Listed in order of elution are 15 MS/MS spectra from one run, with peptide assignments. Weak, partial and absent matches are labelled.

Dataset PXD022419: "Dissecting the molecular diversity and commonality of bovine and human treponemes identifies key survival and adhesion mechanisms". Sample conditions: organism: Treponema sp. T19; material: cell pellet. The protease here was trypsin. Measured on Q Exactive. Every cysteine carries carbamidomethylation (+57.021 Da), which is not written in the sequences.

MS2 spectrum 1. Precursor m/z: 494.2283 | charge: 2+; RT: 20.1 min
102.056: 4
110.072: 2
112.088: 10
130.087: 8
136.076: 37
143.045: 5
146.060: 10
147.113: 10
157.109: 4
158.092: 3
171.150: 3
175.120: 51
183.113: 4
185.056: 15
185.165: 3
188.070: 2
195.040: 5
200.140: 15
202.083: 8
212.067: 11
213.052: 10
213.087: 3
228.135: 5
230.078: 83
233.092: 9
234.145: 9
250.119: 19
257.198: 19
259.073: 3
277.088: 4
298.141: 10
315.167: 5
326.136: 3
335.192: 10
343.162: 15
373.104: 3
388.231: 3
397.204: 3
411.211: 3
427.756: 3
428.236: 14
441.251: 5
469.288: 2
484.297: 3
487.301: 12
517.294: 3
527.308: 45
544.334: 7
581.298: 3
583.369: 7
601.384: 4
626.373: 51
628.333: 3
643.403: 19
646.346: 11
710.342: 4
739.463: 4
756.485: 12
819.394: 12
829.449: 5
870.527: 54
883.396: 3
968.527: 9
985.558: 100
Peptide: NYEM[+15.9949]VTSK 90%
Precursor error: +4.2 ppm
Matched peaks: y1 147.113, y2 234.145, y3 335.192, y5 581.298, y6 710.342, y1-17 130.087, y6-64 646.346, a2 250.119, immonium E 102.056, immonium Y 136.076
Likely co-fragmented peptide: DNIVVNRR/2 at m/z 493.28, with y1 175.120, b2 230.078, b3 343.162, y4 544.334, y5 643.403, y6 756.485, y7 870.527

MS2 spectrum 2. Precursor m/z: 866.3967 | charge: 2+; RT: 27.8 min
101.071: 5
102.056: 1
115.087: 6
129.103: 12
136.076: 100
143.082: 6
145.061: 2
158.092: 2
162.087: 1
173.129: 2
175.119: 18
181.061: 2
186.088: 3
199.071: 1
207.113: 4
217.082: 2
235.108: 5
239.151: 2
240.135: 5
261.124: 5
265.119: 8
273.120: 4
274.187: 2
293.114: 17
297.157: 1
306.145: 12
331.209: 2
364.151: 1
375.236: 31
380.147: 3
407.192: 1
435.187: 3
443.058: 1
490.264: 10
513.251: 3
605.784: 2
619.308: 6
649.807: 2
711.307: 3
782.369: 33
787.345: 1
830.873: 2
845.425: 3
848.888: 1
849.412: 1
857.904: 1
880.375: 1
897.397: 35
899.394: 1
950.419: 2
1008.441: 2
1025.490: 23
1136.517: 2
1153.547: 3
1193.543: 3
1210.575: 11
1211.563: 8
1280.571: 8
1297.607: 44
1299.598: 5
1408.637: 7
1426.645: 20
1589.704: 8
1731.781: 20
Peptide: AAYESGQKDYEDTVR 99%
Precursor error: +2.4 ppm
Matched peaks: y1 175.119, y2 274.187, y3 375.236, y4 490.264, y5 619.308, y6 782.369, y7 897.397, y8 1025.490, y8^2+ 513.251, y9 1153.547, y10 1210.575, y10^2+ 605.784, y11 1297.607, y12 1426.645, y13 1589.704, y14^2+ 830.873, b2 143.082, b3 306.145, b4 435.187, b9 950.419, y1-17 158.092, y7-17 880.375, y9-17 1136.517, y10-17 1193.543, y11-17 1280.571, y12-18 1408.637, a2 115.087, a4 407.192, precursor 1731.781, int. SG 145.061, int. GQ 186.088, int. ES-18 199.071, int. AY-28 207.113, int. ES 217.082, int. AY 235.108, int. YE-28 265.119, int. SGQ 273.120, int. YE 293.114, int. AYE 364.151, int. YES 380.147, immonium Q 101.071, immonium E 102.056, immonium Y 136.076

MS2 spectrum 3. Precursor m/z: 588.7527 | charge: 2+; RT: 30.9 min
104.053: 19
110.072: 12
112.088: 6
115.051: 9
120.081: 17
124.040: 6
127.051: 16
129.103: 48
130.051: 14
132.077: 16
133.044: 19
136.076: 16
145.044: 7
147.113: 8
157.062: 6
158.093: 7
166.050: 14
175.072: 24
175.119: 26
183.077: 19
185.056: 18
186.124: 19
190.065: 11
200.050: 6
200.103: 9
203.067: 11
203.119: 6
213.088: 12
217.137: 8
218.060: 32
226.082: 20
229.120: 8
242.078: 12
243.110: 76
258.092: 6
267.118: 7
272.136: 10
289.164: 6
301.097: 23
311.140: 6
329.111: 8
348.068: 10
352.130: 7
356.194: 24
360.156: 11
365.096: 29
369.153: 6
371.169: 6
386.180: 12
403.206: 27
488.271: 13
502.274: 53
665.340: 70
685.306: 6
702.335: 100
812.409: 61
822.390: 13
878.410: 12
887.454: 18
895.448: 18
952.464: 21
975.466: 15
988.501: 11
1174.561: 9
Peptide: CGM[+15.9949]FYVNNR 99%
Precursor error: +4.8 ppm
Matched peaks: y1 175.119, y2 289.164, y3 403.206, y4 502.274, y5 665.340, y6 812.409, b2 218.060, b3 365.096, y1-17 158.093, y2-17 272.136, y3-17 386.180, y7-64 895.448, y8-64 952.464, b2-18 200.050, b3-64 301.097, a1 133.044, a2 190.065, immonium M 104.053, immonium R-17 112.088, immonium F 120.081, immonium Y 136.076
Likely co-fragmented peptide: DSGSMIDATGKPVNGCR/3 at m/z 588.94, with b2 203.067, y6 702.335, y8 887.454, y9 988.501, y11 1174.561

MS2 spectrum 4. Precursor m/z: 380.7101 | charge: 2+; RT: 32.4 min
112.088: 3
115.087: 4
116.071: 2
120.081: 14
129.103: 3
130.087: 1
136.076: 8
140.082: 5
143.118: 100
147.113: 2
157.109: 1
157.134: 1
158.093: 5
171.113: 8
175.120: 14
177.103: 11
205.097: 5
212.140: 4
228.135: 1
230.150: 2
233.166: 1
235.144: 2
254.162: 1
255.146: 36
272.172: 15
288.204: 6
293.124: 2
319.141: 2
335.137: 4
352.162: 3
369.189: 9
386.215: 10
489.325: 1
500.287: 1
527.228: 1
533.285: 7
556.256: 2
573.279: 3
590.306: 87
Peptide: GIGFNPR 99%
Precursor error: +3.8 ppm
Matched peaks: y1 175.120, y2 272.172, y3 386.215, y4 533.285, y5 590.306, b2 171.113, b3 228.135, y1-18 157.109, y1-17 158.093, y2-18 254.162, y2-17 255.146, y3-17 369.189, y5-17 573.279, a2 143.118, int. GF-28 177.103, int. GF 205.097, int. GFN 319.141, immonium R-17 112.088, immonium F 120.081

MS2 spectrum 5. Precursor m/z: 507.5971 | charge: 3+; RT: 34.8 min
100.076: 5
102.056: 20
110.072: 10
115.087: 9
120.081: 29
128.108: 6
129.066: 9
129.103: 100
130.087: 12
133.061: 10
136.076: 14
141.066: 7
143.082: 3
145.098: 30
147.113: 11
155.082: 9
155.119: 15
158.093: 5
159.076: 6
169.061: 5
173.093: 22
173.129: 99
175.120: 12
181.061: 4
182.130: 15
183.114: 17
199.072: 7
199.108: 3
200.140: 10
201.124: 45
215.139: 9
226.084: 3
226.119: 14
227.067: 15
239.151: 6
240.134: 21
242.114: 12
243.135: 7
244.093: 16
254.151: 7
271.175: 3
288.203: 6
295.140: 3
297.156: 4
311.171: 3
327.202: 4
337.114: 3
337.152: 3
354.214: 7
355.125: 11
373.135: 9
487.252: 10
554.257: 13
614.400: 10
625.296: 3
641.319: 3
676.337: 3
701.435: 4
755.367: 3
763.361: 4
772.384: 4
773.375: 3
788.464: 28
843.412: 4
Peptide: TVEDTINFGQALGR 60% or another sequence or form 40%
Matched peaks: y1 175.120, b2 201.124, b7 773.375, y1-17 158.093, b2-18 183.114, b6-18 641.319, b7-18 755.367, a2 173.129, immonium E 102.056, immonium F 120.081

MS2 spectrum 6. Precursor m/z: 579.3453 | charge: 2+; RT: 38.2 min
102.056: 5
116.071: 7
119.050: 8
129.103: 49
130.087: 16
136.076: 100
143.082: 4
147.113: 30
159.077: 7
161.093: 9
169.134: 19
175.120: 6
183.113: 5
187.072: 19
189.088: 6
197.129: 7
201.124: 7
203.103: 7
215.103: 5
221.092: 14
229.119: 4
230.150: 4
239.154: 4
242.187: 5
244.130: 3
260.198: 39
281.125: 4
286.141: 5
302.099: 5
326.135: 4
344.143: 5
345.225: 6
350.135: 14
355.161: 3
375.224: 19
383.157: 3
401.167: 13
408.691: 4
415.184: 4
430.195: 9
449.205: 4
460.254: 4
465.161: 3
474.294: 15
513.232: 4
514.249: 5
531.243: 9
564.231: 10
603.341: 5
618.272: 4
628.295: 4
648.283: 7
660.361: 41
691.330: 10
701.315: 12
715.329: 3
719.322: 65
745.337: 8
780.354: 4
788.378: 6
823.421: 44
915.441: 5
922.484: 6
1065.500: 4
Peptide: KLEDEGIILK 90%
Precursor error: +4.9 ppm
Matched peaks: y1 147.113, y2 260.198, b2 242.187, y1-18 129.103, y1-17 130.087, immonium E 102.056

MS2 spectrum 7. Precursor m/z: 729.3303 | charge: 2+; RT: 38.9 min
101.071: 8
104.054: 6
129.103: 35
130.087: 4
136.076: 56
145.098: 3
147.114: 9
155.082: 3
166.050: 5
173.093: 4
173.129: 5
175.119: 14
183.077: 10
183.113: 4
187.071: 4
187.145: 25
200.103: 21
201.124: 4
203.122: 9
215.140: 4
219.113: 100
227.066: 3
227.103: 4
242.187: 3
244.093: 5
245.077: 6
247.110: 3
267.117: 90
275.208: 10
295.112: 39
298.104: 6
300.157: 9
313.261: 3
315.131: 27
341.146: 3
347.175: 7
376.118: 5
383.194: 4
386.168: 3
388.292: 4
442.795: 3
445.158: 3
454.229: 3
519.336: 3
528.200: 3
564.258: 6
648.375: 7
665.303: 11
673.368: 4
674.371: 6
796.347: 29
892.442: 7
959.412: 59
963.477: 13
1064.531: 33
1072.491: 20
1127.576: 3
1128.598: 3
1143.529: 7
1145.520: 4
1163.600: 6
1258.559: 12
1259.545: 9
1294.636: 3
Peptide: AQDALYMTSCAAR 99%
Precursor error: +1.5 ppm
Matched peaks: y1 175.119, y5 564.258, y6 665.303, y7 796.347, y8 959.412, y9 1072.491, y10 1143.529, y11 1258.559, b2 200.103, b3 315.131, b4 386.168, b2-17 183.077, b3-17 298.104, int. DAL 300.157, immonium Q 101.071, immonium M 104.054, immonium Y 136.076
Likely co-fragmented peptide: YMVTAEDEMLKK/2 at m/z 729.36, with y1 147.114, y2 275.208, b2 295.112, y3 388.292, y4 519.336, y5 648.375, y7 892.442, y9 1064.531, y10 1163.600, y11 1294.636

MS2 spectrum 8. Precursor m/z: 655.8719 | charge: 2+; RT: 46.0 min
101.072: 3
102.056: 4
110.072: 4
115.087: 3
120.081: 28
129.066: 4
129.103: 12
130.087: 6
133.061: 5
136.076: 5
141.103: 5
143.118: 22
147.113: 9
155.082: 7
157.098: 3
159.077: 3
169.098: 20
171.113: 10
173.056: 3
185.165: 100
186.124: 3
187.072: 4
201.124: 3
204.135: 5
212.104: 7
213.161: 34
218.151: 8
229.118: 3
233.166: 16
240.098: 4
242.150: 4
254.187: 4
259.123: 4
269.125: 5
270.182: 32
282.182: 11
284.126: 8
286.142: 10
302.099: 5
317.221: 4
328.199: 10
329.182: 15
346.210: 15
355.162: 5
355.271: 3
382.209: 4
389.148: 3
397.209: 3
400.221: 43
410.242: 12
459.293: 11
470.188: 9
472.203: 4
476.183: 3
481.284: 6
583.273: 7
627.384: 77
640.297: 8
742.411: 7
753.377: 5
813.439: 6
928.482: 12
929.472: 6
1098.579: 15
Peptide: VIGIDADPAIQAK 99%
Precursor error: +3.9 ppm
Matched peaks: y1 147.113, y2 218.151, y3 346.210, y4 459.293, y6 627.384, y7 742.411, y9 928.482, y11 1098.579, b2 213.161, b3 270.182, y1-18 129.103, y1-17 130.087, y2-17 201.124, y3-18 328.199, y3-17 329.182, a2 185.165, int. PA-28 141.103, int. IG-28 143.118, int. DA-28 159.077, int. PA 169.098, int. IG 171.113, int. DA 187.072, int. ID 229.118, int. IQ 242.150, int. PAI 282.182, int. ADP 284.126, int. GID 286.142, int. DAD 302.099, int. ADPA 355.162, int. DPAI 397.209, int. PAIQ 410.242, immonium Q 101.072

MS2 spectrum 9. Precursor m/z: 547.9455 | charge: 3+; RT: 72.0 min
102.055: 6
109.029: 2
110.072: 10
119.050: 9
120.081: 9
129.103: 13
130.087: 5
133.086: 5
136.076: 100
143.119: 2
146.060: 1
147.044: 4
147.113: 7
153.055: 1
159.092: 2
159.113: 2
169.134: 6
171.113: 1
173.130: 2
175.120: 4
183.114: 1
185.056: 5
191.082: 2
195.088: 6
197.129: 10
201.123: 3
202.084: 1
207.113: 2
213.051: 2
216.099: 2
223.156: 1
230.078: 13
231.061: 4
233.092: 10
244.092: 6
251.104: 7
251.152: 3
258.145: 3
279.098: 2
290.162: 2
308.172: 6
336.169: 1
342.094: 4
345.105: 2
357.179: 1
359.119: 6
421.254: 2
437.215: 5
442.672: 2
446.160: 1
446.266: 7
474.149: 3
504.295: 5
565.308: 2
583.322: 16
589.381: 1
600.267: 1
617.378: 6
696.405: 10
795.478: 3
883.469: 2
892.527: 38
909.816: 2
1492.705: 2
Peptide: YDDNELPVIHGIEK 99%
Precursor error: +6.1 ppm
Matched peaks: y1 147.113, y4 446.266, y5 583.322, y6 696.405, y7 795.478, y8 892.527, b2 279.098, y1-18 129.103, y1-17 130.087, y2-18 258.145, y5-18 565.308, a2 251.104, int. GI-28 143.119, int. PV-28 169.134, int. GI 171.113, int. HG 195.088, int. PV 197.129, int. DN-28 202.084, int. NE-28 216.099, int. IH-28 223.156, int. DN 230.078, int. DD 231.061, int. NE 244.092, int. IH 251.152, int. IHG 308.172, int. DDN 345.105, int. NEL 357.179, int. DNE 359.119, int. IHGI 421.254, int. HGIE 437.215, int. DDNE 474.149, int. PVIHG 504.295, int. PVIHGI 617.378, immonium E 102.055, immonium H 110.072, immonium Y 136.076

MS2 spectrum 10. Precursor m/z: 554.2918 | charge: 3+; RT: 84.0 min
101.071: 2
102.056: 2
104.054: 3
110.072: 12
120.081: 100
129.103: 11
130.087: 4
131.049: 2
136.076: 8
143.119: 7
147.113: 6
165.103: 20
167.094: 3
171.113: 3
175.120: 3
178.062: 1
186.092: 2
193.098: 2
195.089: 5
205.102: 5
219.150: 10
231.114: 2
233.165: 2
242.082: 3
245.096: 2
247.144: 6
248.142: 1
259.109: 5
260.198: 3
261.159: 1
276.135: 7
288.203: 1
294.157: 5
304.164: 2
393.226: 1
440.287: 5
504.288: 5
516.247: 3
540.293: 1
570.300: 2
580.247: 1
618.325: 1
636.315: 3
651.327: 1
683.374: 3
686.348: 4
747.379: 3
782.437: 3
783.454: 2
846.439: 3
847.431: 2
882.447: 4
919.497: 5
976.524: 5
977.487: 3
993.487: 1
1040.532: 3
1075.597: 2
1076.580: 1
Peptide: FQFVVGHVENPM[+15.9949]LK 99%
Precursor error: +5.6 ppm
Matched peaks: y1 147.113, y2 260.198, y4 504.288, y5 618.325, y6 747.379, y7 846.439, y9 1040.532, y10^2+ 570.300, b2 276.135, y1-18 129.103, y1-17 130.087, y4-64 440.287, y6-64 683.374, y8-64 919.497, y9-64 976.524, y10-64 1075.597, b2-17 259.109, a2 248.142, int. GH-28 167.094, int. GH 195.089, int. FV-28 219.150, int. PM[+15.9949] 245.096, int. FV 247.144, int. VGH 294.157, int. VVGH 393.226, immonium Q 101.071, immonium E 102.056, immonium M 104.054, immonium H 110.072, immonium F 120.081

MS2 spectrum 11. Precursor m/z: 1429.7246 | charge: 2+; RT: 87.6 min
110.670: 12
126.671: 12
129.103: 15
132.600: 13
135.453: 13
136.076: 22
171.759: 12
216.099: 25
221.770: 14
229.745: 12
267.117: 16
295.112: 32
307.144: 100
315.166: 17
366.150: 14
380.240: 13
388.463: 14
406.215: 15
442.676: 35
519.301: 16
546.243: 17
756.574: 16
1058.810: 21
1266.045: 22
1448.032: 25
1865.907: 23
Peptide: YMATSQVLVPSKDVLQGTEEYLVCK 90%
Precursor error: +3.7 ppm
Matched peaks: y2 307.144, y3 406.215, y4 519.301, y16 1865.907, b2 295.112, b3 366.150, y1-18 129.103, a2 267.117, int. SQ 216.099, int. SQV 315.166, immonium Y 136.076

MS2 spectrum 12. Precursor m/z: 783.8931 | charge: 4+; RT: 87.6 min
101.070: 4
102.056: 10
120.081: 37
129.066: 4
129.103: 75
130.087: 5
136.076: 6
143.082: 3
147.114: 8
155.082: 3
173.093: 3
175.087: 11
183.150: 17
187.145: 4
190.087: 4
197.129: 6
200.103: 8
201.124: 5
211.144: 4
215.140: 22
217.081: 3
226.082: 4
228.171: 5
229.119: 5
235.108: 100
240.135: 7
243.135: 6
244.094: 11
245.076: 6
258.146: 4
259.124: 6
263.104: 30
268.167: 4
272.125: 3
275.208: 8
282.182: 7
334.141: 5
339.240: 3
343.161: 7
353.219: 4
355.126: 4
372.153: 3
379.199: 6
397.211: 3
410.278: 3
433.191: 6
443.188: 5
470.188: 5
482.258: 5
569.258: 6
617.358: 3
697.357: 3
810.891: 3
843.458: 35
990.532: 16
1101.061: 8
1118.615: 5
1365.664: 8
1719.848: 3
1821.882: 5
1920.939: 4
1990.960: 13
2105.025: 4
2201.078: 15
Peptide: DFAQNEVKPIAAEVDEEEKFPEENVKK 90%
Precursor error: +4.3 ppm
Matched peaks: y1 147.114, y2 275.208, y5 617.358, y7 843.458, y8 990.532, y9 1118.615, y13^2+ 810.891, y14 1719.848, y17 1990.960, y19 2201.078, y19^2+ 1101.061, b2 263.104, b3 334.141, y1-18 129.103, y1-17 130.087, a2 235.108, int. AA 143.082, int. PI-28 183.150, int. AQ 200.103, int. EV-28 201.124, int. PI 211.144, int. DE-28 217.081, int. NE-18 226.082, int. VK 228.171, int. EV 229.119, int. EK-18 240.135, int. NE 244.094, int. DE 245.076, int. EK 258.146, int. AAE 272.125, int. PIA 282.182, int. KPI 339.240, int. NEV 343.161, int. PIAA 353.219, int. QNE 372.153, int. KPIA 410.278, int. AQNE 443.188, int. PEEN 470.188, int. PEENV 569.258, int. PEENVK 697.357, immonium Q 101.070, immonium E 102.056, immonium F 120.081

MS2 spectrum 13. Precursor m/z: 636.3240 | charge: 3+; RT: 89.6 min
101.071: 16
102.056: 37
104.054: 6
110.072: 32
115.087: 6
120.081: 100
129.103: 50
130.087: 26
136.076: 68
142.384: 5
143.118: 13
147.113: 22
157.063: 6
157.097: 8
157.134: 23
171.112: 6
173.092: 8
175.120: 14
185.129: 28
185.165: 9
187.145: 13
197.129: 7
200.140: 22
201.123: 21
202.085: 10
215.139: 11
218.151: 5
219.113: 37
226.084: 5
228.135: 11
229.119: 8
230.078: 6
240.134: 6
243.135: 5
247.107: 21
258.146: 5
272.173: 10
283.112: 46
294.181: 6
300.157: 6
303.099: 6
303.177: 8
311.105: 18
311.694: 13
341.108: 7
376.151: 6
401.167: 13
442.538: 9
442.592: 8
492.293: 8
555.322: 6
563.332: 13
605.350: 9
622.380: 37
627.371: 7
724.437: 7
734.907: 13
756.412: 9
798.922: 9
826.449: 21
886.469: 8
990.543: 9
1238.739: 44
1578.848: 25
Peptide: M[+15.9949]YENDIAALFTPPRPR 90%
Precursor error: +5.0 ppm
Matched peaks: y1 175.120, y2 272.173, y5 622.380, y5^2+ 311.694, y8^2+ 492.293, y10^2+ 563.332, y11 1238.739, y14^2+ 798.922, b2 311.105, y5-17 605.350, y5-17^2+ 303.177, y14-18 1578.848, b2-64 247.107, b3-64 376.151, a2 283.112, int. IA-28 157.134, int. IA 185.129, int. DI-28 201.123, int. DI 229.119, int. ND 230.078, int. DIA 300.157, immonium E 102.056, immonium M 104.054, immonium F 120.081, immonium Y 136.076

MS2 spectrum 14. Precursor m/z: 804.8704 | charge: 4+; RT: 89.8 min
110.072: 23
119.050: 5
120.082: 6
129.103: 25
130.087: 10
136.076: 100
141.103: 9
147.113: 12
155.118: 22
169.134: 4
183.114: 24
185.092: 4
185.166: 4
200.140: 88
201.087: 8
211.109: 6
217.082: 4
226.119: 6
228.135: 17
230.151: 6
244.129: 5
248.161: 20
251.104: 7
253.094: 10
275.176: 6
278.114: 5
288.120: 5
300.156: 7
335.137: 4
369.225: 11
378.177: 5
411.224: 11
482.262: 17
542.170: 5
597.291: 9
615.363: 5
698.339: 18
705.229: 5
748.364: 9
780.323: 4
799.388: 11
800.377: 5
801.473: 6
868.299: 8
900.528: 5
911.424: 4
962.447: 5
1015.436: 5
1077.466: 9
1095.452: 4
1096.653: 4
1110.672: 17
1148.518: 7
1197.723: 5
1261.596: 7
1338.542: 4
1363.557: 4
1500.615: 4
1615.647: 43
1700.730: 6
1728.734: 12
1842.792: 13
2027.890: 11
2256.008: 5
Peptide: NLGGYGADKVYYCEHDLLADYTTDAYTK 90%
Precursor error: +4.1 ppm
Matched peaks: y1 147.113, y2 248.161, y3 411.224, y4 482.262, y5 597.291, y6 698.339, y7 799.388, y8 962.447, y9 1077.466, y10 1148.518, y11 1261.596, b2 228.135, b16 1842.792, y1-18 129.103, y1-17 130.087, y2-18 230.151, b2-17 211.109, a2 200.140, precursor-18^4+ 800.377, int. TD 217.082, int. DK 244.129, int. HD 253.094, int. GGY 278.114, int. TDA 288.120, int. LAD 300.156, int. GGYG 335.137, int. CEHD 542.170, immonium H 110.072, immonium Y 136.076

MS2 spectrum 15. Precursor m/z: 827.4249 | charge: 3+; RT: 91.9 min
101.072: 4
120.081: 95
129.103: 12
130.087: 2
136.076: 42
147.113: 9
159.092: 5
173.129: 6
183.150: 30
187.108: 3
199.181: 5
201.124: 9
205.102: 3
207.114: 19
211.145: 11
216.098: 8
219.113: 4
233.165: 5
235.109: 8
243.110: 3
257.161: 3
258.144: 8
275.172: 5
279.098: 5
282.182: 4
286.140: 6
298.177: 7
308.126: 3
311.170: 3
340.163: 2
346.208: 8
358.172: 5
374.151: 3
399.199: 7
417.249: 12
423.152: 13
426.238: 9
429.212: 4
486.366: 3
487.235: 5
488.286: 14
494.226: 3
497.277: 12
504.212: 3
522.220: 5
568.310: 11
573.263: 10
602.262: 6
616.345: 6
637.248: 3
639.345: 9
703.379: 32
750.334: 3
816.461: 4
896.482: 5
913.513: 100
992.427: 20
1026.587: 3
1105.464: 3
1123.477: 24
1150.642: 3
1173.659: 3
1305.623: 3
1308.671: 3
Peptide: SGYDVDLGANMIAFLPISQAAAQK 99%
Precursor error: +4.5 ppm
Matched peaks: y1 147.113, y2 275.172, y3 346.208, y4 417.249, y5 488.286, y6 616.345, y7 703.379, y8 816.461, y9 913.513, y10 1026.587, y11 1173.659, b3 308.126, b4 423.152, b5 522.220, b6 637.248, b7 750.334, b10 992.427, b11 1123.477, y1-18 129.103, y1-17 130.087, y2-18 257.161, y2-17 258.144, y9-17 896.482, b5-18 504.212, b11-18 1105.464, a5 494.226, int. IS-28 173.129, int. LP-28 183.150, int. IS 201.124, int. LP 211.145, int. SQ 216.098, int. AF 219.113, int. GAN 243.110, int. YD 279.098, int. DLG 286.140, int. PIS 298.177, int. SQAA 358.172, int. GANM 374.151, int. PISQ 426.238, int. PISQA 497.277, int. PISQAA 568.310, immonium Q 101.072, immonium F 120.081, immonium Y 136.076